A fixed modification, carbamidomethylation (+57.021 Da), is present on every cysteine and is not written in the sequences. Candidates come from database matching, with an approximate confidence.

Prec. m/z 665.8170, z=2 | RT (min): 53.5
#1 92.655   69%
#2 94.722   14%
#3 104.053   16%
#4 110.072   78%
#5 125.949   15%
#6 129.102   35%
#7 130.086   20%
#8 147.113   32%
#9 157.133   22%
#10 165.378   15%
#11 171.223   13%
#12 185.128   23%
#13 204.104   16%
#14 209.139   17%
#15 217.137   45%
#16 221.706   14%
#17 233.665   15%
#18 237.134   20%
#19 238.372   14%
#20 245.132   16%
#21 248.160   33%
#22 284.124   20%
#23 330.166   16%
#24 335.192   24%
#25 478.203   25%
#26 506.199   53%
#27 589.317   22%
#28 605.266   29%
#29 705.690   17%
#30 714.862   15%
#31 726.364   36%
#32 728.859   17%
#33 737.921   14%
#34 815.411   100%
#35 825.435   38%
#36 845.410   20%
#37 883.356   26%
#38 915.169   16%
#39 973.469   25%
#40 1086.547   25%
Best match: GN(-17.03)DVHVYDISTK
Estimated probability: 70%
Other possibilities: nothing close
Measured neutral mass: 1329.619 Da
Ion assignments: 147.113 is y1, 248.160 is y2, 335.192 is y3, 726.364 is y6, 825.435 is y7, 506.199 is b5, 605.266 is b6, 883.356 is b8, 129.102 is y1-H2O, 130.086 is y1-NH3, 478.203 is a5, 110.072 is Imm-H

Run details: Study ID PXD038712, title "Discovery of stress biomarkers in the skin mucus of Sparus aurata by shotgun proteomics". The sample material stems from Sparus aurata. Recorded for this sample: material: skin mucus; treatment: hypoxia. enzyme=trypsin. Acquisition was done on Q Exactive.